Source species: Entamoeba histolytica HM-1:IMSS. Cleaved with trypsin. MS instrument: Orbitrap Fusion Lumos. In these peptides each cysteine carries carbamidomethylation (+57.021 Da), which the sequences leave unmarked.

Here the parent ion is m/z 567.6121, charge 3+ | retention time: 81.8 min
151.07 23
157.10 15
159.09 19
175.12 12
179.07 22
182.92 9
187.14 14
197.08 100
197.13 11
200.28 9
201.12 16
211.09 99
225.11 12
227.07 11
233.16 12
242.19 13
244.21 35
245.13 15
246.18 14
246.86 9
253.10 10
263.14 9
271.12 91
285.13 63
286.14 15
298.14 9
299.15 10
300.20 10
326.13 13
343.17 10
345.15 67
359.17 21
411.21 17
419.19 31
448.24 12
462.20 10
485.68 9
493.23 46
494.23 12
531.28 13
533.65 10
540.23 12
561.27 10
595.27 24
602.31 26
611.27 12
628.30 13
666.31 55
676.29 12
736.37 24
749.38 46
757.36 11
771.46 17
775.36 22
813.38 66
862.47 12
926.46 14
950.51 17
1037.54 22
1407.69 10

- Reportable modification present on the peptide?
  Yes, report oxidation on M11.

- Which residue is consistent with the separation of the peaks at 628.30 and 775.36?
  The two peaks differ by 147.06; this matches phenylalanine (F), residue mass 147.07.

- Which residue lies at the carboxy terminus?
  That is lysine (K).

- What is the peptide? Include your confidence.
  QDVVDAFLFAM[+15.9949]SDVK, confident

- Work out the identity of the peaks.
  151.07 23 ?
157.10 15 ?
159.09 19 ?
175.12 12 ?
179.07 22 ?
182.92 9 ?
187.14 14 ?
197.08 100 ?
197.13 11 ?
200.28 9 ?
201.12 16 ?
211.09 99 ?
225.11 12 ?
227.07 11 b2-NH3
233.16 12 ?
242.19 13 ?
244.21 35 ?
245.13 15 ?
246.18 14 y2
246.86 9 ?
253.10 10 ?
263.14 9 ?
271.12 91 ?
285.13 63 ?
286.14 15 int(VDA)
298.14 9 y5++
299.15 10 ?
300.20 10 ?
326.13 13 b3-NH3
343.17 10 b3
345.15 67 ?
359.17 21 ?
411.21 17 ?
419.19 31 ?
448.24 12 y4
462.20 10 ?
485.68 9 ?
493.23 46 ?
494.23 12 ?
531.28 13 y5-CH4SO
533.65 10 ?
540.23 12 b5-NH3
561.27 10 ?
595.27 24 y5
602.31 26 y6-CH4SO
611.27 12 b6-NH3
628.30 13 b6
666.31 55 y6
676.29 12 ?
736.37 24 ?
749.38 46 ?
757.36 11 b7-H2O
771.46 17 ?
775.36 22 b7
813.38 66 y7
862.47 12 y8-CH4SO
926.46 14 y8
950.51 17 ?
1037.54 22 ?
1407.69 10 ?

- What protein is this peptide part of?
  Uncharacterized protein (EHI_008090, C4LYE4), residues 416 to 430; number of other genes with the same peptide: 1.

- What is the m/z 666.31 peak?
  At m/z 666.31 the ion is y6, which denotes the last 6 residues (AMSDVK), charge 1+.